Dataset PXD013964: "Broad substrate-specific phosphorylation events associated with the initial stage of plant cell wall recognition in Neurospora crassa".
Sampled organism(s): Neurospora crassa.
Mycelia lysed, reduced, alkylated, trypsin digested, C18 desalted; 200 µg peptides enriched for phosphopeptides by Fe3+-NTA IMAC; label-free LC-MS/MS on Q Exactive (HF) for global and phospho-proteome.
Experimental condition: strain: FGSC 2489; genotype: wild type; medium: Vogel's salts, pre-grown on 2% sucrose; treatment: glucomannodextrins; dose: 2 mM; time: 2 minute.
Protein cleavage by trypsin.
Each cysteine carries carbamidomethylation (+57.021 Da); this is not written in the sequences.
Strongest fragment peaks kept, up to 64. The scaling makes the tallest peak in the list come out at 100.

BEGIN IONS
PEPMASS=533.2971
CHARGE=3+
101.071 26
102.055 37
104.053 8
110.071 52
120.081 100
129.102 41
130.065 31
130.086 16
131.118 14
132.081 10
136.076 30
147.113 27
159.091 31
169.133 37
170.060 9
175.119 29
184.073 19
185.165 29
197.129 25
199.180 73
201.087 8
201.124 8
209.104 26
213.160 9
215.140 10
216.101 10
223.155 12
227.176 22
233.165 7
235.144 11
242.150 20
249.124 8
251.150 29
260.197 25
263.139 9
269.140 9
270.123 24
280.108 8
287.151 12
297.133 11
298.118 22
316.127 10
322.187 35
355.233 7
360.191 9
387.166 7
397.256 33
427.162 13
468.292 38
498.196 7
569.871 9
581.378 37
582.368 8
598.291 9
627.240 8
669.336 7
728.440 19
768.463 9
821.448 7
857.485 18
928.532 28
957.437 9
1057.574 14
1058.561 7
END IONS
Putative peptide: no confident match
Measured neutral mass: 1596.869 Da